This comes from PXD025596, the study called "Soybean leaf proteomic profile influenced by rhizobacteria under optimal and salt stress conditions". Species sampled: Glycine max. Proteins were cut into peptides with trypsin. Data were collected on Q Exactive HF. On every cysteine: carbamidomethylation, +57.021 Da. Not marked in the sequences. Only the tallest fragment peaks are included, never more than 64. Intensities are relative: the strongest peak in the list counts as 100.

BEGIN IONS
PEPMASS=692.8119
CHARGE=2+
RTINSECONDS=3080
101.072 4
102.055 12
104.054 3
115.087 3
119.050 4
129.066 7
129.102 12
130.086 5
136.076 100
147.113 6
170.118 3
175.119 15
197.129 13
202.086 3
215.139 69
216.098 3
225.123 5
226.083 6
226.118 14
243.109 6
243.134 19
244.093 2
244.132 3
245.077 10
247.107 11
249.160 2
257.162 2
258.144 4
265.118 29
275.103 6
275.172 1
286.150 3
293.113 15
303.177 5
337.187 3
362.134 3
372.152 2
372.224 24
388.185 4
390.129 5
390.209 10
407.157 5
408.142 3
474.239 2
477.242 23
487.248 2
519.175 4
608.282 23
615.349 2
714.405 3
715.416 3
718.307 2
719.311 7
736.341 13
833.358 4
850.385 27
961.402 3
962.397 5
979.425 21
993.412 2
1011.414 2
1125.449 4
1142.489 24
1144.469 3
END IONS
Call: EIYENQMSSQR [99%]
Mods: none
Formula: C56H89N17O22S
Intensity explained: 65%
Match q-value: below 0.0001
Order not fixed by the main ion series: E1-I2
Ions assigned:
175.119	y1
303.177	y2
390.209	y3
477.242	y4
608.282	y5
736.341	y6
850.385	y7
979.425	y8
1142.489	y9
243.134	b2
286.150	y2-17
719.311	y6-17
833.358	y7-17
962.397	y8-17
225.123	b2-18
388.185	b3-18
102.055	a1
215.139	a2
216.098	int SQ
226.083	int EN-18
243.109	int NQ
244.093	int EN
372.152	int ENQ
407.157	int YEN
101.072	imm(Q)
104.054	imm(M)
136.076	imm(Y)
Probably co-isolated: EYDEMVKDPQK, 2+, precursor 691.32. Ions: y1 147.113, y2 275.172, b2 293.113, y3 372.224, b3 408.142, y4 487.248, y5 615.349